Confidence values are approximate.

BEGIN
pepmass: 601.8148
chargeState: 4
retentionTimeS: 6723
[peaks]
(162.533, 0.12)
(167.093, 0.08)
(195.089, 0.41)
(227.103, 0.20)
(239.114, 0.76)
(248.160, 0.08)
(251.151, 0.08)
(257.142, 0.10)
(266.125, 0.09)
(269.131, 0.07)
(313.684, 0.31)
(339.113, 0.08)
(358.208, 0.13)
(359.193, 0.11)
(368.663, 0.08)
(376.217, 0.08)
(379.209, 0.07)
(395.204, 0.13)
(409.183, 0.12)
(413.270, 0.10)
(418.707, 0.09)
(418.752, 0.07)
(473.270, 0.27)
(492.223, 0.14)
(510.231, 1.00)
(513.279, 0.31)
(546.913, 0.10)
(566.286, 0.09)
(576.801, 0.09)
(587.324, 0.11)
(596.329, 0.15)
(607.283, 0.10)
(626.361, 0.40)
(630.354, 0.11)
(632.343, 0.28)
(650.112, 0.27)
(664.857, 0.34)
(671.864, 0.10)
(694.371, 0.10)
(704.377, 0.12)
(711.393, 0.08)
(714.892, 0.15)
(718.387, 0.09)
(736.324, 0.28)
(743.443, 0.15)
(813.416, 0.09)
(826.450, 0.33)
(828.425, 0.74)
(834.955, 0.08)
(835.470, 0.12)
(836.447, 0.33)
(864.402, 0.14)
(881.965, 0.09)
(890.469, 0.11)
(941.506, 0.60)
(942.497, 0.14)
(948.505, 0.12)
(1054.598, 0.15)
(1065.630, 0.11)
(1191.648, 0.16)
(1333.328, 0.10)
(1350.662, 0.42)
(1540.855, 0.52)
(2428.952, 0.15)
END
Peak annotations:
248.16 y(2)+
376.22 y(3)+
513.28 y(4)+
257.14 y(4)++
626.36 y(5)+
313.68 y(5)++
828.43 y(7)+
941.51 y(8)+
1054.60 y(9)+
1191.65 y(10)+
596.33 y(10)++
664.86 y(11)++
1540.86 y(13)+
834.96 y(14)++
632.34 y(16)+++
239.11 b(2)+
395.20 b(4)+
510.23 b(5)+
607.28 b(6)+
736.32 b(7)+
368.66 b(7)++
1350.66 b(12)+
358.21 y(3)-H2O+
359.19 y(3)-NH3+
587.32 y(10)-H2O++
826.45 y(14)-NH3++
890.47 y(15)-H2O++
492.22 b(5)-H2O+
167.09 internal HG-CO
195.09 internal HG
227.10 internal PE
251.15 internal HI
266.13 internal HQ
379.21 internal LHQ
409.18 internal HGVD
704.38 internal PEQLVH
Call: THGVDPEQLVHHILSDLHQTK
Est. probability: 0.99
PTMs: none
Molecular formula: C105H166N32O33
Calculated monoisotopic mass: 2403.2295 Da
Mass error: +0.2 ppm
Intensity explained: 72%
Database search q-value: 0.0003
Source protein: THUMP domain-containing protein 1 (thumpd1, A0A6P6J2P4)
Residues: 119-139
Measured neutral mass: 2403.230 Da
Order taken from the database: T1-H2, G3-V4, L9-V10, S15-D16, T20-K21

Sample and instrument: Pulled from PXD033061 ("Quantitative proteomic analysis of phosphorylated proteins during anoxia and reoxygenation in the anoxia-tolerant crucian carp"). Organism of origin: Carassius carassius. The study asks how protein phosphorylation in the brain and liver of the anoxia-tolerant crucian carp changes during anoxia and reoxygenation. Fish were kept 5 days in normoxia, 5 days in anoxia, or 5 days in anoxia followed by 1 day of reoxygenation, and phosphopeptides were quantified label-free. This deposit holds only brain runs. Conditions of this sample: material: brain; extract: phosphopeptides (TiO2 enrichment). Enzyme: trypsin. Instrument | Q Exactive.